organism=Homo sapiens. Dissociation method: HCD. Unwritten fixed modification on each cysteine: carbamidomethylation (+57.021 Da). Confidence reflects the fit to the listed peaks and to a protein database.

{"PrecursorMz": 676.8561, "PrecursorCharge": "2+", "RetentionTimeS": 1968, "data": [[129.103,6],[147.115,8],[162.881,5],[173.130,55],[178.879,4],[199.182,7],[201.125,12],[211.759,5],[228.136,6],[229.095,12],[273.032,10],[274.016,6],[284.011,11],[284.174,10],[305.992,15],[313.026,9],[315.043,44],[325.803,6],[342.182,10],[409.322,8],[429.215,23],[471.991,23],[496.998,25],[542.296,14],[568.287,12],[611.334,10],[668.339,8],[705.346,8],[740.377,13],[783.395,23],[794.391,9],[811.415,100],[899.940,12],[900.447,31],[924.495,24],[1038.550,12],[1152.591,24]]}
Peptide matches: {"SINNIAENVNHK": 0.99}
Modified residues: none | Chemical formula: C56H93N19O20 | Error: +9.8 ppm | Matched intensity: 60% | Protein: Cobalamin binding intrinsic factor (CBLIF, P27352) | Organism: Homo sapiens | Measured neutral mass: 1351.698 Da
Annotated peaks: y7 (811.415), a2 (173.130), y10 (1152.591), y8 (924.495), b4 (429.215), b5 (542.296), y6 (740.377), y9 (1038.550), y10-NH3++ (568.287), int NN (229.095), b2 (201.125), y5 (611.334), int INN (342.182), y2 (284.174), y7-NH3 (794.391), precursor-NH3++ (668.339), y1 (147.115), y1-H2O (129.103), int IN (228.136)